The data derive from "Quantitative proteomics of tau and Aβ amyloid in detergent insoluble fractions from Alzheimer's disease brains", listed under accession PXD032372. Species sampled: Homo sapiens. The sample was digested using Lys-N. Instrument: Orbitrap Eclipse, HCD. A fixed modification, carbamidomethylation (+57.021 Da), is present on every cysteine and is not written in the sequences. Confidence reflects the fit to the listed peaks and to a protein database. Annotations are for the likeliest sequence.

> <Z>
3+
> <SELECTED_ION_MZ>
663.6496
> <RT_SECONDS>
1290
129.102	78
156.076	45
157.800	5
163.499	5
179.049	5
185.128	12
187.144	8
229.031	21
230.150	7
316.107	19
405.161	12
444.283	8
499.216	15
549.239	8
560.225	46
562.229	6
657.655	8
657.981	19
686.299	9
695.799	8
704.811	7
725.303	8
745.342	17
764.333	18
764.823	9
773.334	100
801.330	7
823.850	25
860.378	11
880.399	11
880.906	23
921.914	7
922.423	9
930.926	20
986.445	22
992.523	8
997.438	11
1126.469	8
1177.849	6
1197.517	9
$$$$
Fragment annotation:
156.076 y1
316.107 y2
560.225 y4
745.342 y6
860.378 y7
997.438 y8
499.216 y8++
1126.469 y9
1197.517 y10
773.334 y14++
823.850 y15++
880.399 y16++
930.926 y17++
230.150 b2
444.283 b4
992.523 b10
764.333 y14-H2O++
764.823 y14-NH3++
921.914 y17-H2O++
922.423 y17-NH3++
657.655 precursor-H2O+++
657.981 precursor-NH3+++
405.161 int PFC
549.239 int PGGHAE
880.906 y16++ 13C
Assignment: KTLTPGGHAEHDGKPFCH
How sure: 99%
Modified residues: only the fixed ones
Formula: C86H129N27O26S
Error: -2.7 ppm
Bonds covered: 12 of 17
Protein match: Cysteine-rich protein 2 (CRIP2, P52943)
Position in protein: 37-54
Organism: Homo sapiens